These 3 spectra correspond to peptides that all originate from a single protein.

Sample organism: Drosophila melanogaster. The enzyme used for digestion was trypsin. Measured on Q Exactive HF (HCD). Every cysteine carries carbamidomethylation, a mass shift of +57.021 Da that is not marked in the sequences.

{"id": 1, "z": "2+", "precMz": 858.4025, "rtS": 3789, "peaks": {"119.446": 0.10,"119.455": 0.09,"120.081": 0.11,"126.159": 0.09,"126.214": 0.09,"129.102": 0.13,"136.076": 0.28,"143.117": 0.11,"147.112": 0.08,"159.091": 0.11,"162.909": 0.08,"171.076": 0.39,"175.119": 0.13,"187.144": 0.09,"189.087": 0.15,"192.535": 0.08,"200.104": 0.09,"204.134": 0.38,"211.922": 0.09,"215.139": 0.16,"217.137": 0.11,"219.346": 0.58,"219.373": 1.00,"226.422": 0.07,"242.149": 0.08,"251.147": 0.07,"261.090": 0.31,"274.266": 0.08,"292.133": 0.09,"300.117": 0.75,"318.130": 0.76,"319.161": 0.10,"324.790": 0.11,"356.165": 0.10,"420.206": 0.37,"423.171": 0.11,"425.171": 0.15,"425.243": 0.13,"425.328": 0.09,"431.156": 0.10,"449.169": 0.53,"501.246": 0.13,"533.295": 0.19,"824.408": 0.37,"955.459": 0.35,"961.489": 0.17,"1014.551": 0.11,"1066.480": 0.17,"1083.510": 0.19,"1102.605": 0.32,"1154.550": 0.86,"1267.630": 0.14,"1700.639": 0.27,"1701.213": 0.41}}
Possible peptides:
1. STEMIAQMYQLTDGK	very high
Peak labels: y10 = 1154.550, b3 = 318.130, b3-H2O = 300.117, b4 = 449.169, b2-H2O = 171.076, y2 = 204.134, y7 = 824.408, y4 = 420.206, y8 = 955.459, internal EM = 261.090, imm(Y) = 136.076, y9 = 1083.510, y5 = 533.295, y9-NH3 = 1066.480, internal LT = 215.139, b2 = 189.087, y11 = 1267.630, y1-H2O = 129.102, internal QMY = 423.171, b4-H2O = 431.156, y3 = 319.161, internal AQ = 200.104, internal LT-CO = 187.144, internal QL = 242.149, y1 = 147.112

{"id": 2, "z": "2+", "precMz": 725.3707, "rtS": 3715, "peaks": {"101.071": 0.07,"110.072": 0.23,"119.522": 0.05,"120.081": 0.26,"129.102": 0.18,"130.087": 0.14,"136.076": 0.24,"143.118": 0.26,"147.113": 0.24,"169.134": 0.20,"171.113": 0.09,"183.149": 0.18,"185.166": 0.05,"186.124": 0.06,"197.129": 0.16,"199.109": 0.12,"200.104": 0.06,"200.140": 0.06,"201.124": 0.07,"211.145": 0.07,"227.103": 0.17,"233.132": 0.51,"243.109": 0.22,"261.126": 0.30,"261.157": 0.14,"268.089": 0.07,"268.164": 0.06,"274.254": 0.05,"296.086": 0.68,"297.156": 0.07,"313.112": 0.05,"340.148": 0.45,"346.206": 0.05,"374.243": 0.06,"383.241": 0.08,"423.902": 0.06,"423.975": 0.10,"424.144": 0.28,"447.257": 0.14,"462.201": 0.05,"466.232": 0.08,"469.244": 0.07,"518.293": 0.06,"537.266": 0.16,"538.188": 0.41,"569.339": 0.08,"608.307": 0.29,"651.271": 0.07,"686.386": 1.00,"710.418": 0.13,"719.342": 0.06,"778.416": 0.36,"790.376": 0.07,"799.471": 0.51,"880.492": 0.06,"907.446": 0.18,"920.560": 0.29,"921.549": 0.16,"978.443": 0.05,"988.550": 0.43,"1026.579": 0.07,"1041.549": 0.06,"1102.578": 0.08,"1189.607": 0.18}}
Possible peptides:
1. M[Oxidation]LSNPIGIAAGFDK	high
Peak labels: a2 = 233.132, y10 = 988.550, y8 = 778.416, b2 = 261.126, y6 = 608.307, imm(F) = 120.081, y1 = 147.113, y12 = 1189.607, y1-H2O = 129.102, b2-CH4SO = 197.129, y5 = 537.266, y1-NH3 = 130.087, y11 = 1102.578, y4 = 466.232, b11 = 1041.549, internal PIG = 268.164, internal AAG = 200.104, b4 = 462.201

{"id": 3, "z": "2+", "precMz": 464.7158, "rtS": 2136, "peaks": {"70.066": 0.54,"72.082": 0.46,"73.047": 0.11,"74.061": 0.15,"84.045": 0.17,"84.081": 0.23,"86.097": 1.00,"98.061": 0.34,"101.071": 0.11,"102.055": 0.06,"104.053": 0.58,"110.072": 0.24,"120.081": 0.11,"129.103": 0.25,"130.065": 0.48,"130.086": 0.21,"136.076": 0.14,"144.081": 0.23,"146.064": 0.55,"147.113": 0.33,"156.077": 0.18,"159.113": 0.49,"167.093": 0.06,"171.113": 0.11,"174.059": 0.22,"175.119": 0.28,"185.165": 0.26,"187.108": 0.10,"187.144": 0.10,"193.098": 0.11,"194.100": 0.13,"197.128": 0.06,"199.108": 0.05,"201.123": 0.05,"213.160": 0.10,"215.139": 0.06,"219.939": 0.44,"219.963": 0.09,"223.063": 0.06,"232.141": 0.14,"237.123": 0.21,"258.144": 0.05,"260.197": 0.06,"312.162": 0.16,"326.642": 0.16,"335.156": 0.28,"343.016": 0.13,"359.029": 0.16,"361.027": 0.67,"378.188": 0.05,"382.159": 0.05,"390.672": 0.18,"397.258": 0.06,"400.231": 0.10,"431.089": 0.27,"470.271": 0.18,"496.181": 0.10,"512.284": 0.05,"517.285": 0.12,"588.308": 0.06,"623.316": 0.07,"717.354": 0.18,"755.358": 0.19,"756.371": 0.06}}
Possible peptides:
1. [Acetyl]-MDQDHLK	very high
Peak labels: imm(L/I) = 86.097, imm(M) = 104.053, a1 = 146.064, y1 = 147.113, y1-H2O = 129.103, imm(H) = 110.072, imm(K-NH3) = 84.081, b1 = 174.059, y1-NH3 = 130.086, imm(Q-NH3) = 84.045, y5-NH3^2+ = 312.162, imm(Q) = 101.071, internal DQDH = 496.181, y5-NH3 = 623.316, y2 = 260.197, y3 = 397.258, y6^2+ = 378.188, y4 = 512.284

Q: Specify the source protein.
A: Dihydroorotate dehydrogenase (quinone), mitochondrial (Dhod, P32748).

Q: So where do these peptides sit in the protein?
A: MDQDHLK (1-7), MLSNPIGIAAGFDK (94-107), STEMIAQMYQLTDGK (318-332).

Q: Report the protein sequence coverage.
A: The peptides include 36 of the 405 residues of the protein (9%).